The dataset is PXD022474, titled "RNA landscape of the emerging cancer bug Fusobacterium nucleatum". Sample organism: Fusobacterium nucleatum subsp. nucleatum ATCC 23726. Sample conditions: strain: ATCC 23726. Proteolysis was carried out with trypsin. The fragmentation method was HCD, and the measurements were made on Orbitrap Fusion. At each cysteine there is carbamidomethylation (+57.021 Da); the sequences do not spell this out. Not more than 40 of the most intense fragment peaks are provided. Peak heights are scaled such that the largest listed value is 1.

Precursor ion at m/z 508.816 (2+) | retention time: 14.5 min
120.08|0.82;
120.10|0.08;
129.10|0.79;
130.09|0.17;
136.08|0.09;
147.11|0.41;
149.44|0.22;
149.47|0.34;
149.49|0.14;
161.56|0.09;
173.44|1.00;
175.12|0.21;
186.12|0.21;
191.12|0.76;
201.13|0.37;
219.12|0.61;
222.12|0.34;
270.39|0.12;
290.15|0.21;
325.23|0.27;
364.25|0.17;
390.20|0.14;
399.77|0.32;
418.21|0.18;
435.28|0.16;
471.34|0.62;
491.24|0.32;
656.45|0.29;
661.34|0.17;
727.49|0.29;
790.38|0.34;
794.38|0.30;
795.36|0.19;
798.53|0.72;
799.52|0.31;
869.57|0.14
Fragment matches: 147.11 y1 +K | 471.34 y4 +PVK | 656.45 y6 +GK | 727.49 y7 +A | 364.25 y7++ | 798.53 y8 +A | 399.77 y8++ | 869.57 y9 +A | 435.28 y9++ | 219.12 b2 +FA | 290.15 b3 +A | 418.21 b5 +AG | 129.10 y1-H2O | 130.09 y1-NH3 | 191.12 a2 | 186.12 internal-GK | 325.23 internal-KPV | 120.08 immonium F
Leading candidate: FAAAGKPVKK, very high
Modifications: none
Bond coverage: 7 of 9
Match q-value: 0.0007